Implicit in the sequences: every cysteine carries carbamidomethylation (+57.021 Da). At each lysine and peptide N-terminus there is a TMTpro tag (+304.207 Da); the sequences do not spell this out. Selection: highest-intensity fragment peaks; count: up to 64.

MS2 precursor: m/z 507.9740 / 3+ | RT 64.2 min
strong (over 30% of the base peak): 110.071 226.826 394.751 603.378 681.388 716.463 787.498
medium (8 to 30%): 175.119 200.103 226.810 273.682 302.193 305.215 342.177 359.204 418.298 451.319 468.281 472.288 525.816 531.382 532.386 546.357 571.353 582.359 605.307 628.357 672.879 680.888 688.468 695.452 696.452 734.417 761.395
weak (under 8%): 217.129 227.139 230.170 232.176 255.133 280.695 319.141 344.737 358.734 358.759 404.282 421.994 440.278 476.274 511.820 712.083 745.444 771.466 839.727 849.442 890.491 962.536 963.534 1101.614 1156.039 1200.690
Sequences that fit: {"VRLDYVIPSR": "99%"}
Share of listed intensity explained: 24%
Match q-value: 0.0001
Observed mass: 1520.900 Da
Matched peaks: 394.751 b4^2; 734.417 y6; 175.119 y1; 342.177 y3-NH3; 305.215 cleaved tag; 359.204 y3; 532.386 a2; 525.816 b6^2; 582.359 b7^2; 472.288 y4; 571.353 y5; 771.466 b4-NH3; 280.695 b2^2; 1101.614 y9-NH3; 849.442 y7; 404.282 b1; 963.534 y8+i; 962.536 y8

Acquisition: The protease used was trypsin. The measurements were made on Orbitrap Fusion Lumos.